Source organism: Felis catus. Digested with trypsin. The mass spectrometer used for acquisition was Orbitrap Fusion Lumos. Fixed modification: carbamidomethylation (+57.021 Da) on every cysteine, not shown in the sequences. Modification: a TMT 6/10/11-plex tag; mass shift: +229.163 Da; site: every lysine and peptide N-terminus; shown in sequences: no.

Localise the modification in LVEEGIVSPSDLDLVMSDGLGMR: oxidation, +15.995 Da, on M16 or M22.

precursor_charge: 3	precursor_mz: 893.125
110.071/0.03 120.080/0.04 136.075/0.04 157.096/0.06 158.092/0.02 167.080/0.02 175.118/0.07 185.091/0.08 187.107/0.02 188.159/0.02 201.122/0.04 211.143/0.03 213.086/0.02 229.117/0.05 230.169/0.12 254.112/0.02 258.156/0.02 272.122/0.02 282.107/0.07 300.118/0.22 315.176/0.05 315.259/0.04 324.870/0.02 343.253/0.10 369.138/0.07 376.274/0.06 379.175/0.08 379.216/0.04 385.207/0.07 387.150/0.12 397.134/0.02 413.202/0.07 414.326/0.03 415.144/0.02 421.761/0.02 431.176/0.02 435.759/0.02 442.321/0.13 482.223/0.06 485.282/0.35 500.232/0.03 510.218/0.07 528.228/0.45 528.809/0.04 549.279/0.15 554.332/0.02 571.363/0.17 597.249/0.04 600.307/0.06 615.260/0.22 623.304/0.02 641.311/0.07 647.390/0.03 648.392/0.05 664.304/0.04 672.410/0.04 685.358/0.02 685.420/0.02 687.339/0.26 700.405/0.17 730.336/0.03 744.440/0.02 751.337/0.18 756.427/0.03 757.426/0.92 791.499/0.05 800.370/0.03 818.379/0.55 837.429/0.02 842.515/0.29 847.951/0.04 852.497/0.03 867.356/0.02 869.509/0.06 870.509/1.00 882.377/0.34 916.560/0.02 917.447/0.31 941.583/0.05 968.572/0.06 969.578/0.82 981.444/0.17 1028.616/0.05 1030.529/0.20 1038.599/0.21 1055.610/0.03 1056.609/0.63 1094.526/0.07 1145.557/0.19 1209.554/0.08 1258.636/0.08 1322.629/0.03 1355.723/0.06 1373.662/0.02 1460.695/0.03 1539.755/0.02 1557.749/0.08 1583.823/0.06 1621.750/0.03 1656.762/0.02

Modified at M22: LVEEGIVSPSDLDLVMSDGLGM(ox)R. Placement on M22 fits y3 at 379.175, y5 at 549.279 and y7 at 751.337; placement on M16 does not.

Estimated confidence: 99%
Fragment matches: internal SP-CO 157.10, y1-NH3 158.09, internal SP-H2O 167.08, y1 175.12, internal SP 185.09, internal VS 187.11, internal VE-CO 201.12, internal VE 229.12, intact tag 230.17, internal SPS-H2O 254.11, y2-CH4SO 258.16, internal SPS 272.12, internal PSD-H2O 282.11, internal PSD 300.12, y3-CH4SO 315.18, a1 315.26, b1 343.25, y3 379.18, internal SPSD 387.15, internal PSDL 413.20, a2 414.33, internal SDLD 431.18, b2 442.32, y9-H2O++ 482.22, y5-CH4SO 485.28, internal PSDLD 528.23, y5 549.28, b3 571.36, y6-CH4SO 600.31, internal PSDLDL 641.31, y6 664.30, a4 672.41, y7-CH4SO 687.34, b4 700.41, y7 751.34, b5 757.43, y8-CH4SO 818.38, a6 842.52, b6-H2O 852.50, b6 870.51, y8 882.38, y9-CH4SO 917.45, a7 941.58, b7 969.58, y9 981.44, a8 1028.62, y10-CH4SO 1030.53, b8-H2O 1038.60, b8 1056.61, y10 1094.53, y11-CH4SO 1145.56, y11 1209.55, y12-CH4SO 1258.64, y12 1322.63, b11 1355.72, y13-CH4SO 1373.66, y14-CH4SO 1460.70, y15-CH4SO 1557.75, b13 1583.82, y15 1621.75